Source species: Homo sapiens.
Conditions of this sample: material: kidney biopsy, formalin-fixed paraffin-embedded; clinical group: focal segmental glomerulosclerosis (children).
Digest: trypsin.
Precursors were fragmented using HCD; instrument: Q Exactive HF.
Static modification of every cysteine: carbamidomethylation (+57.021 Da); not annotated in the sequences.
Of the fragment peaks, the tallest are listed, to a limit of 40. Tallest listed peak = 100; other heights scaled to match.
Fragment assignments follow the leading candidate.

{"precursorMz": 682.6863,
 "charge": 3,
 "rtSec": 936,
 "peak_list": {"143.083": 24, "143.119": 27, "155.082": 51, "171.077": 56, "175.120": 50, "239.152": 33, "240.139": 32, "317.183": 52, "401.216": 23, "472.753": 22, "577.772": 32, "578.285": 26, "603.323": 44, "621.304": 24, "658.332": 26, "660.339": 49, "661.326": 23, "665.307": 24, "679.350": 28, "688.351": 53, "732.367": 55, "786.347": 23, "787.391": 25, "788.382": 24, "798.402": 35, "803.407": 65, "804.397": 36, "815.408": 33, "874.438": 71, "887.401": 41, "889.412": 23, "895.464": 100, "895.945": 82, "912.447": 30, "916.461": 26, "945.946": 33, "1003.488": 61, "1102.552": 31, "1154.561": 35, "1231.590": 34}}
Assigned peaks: 175.120 [y1 +R]; 603.323 [y5]; 732.367 [y6 +E]; 803.407 [y7 +A]; 874.438 [y8 +A]; 1003.488 [y9 +E]; 1102.552 [y10 +V]; 1231.590 [y11 +E]; 798.402 [y14++ +HQV]; 472.753 [b8++]; 239.152 [b2-H2O]; 240.139 [b2-NH3]
Proposed sequence: KQPPHQVEVEAAEQNVSR, 0.90
PTMs: none
Monoisotopic mass: 2045.0290 Da
Bond coverage: 9 of 17
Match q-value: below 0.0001
Protein: Unconventional myosin-VIIb (MYO7B, Q6PIF6)
Protein positions: 1781-1798
Species: Homo sapiens
Neutral mass: 2045.037 Da
Residues whose order the peaks leave open: K1-P4, H5-V7, Q14-S17